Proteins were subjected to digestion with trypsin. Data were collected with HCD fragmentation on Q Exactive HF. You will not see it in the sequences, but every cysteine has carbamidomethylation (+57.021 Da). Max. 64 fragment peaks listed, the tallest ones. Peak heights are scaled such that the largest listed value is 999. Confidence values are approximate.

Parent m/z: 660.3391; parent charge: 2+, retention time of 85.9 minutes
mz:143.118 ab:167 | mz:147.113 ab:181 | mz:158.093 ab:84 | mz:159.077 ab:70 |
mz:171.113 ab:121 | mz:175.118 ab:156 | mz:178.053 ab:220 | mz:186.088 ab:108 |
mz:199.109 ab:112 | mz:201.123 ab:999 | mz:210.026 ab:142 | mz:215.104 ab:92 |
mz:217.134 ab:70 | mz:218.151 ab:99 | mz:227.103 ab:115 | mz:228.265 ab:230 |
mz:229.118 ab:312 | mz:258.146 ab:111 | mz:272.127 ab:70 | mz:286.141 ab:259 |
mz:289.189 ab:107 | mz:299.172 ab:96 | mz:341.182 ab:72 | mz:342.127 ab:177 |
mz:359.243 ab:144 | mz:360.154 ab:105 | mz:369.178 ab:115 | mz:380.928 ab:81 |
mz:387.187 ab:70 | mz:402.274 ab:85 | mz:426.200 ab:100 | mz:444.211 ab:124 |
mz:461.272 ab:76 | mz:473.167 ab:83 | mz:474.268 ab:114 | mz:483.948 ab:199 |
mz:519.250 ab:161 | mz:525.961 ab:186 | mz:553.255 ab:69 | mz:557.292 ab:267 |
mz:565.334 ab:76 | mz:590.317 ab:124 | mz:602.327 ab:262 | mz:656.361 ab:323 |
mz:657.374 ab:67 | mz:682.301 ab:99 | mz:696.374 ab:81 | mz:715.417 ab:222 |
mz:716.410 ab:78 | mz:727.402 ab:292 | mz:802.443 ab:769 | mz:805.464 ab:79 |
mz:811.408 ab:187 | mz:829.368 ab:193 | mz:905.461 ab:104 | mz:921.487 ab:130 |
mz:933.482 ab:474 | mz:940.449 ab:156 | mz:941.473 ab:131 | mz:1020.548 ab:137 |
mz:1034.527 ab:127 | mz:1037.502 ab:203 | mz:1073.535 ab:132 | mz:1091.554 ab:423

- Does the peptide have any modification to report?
  No, there is none to report.

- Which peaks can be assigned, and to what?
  {"201.123": "a2", "802.443": "y7", "933.482": "y8", "1091.554": "y10", "229.118": "b2", "602.327": "y5", "286.141": "b3", "715.417": "y6", "829.368": "b8-NH3", "143.118": "int(LG-CO)", "175.118": "y1", "359.243": "y3", "1073.535": "y10-H2O", "1034.527": "y9", "444.211": "int(SLQD)", "171.113": "int(LG)", "369.178": "b4-H2O", "474.268": "y4", "258.146": "a3", "158.093": "y1-NH3", "387.187": "b4", "159.077": "int(GT)"}

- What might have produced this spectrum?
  {"DLGTMSLQDAIR": "99%"}

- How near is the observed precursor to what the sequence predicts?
  Calculated m/z: 660.3348; error: +6.5 ppm.

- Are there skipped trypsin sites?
  No missed sites.

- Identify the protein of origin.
  LOW QUALITY PROTEIN: fatty acid synthase-like (LOC112452866, A0A6J1PI85, Temnothorax curvispinosus), residues 771 to 782; the same sequence is also encoded elsewhere (other genes: 4).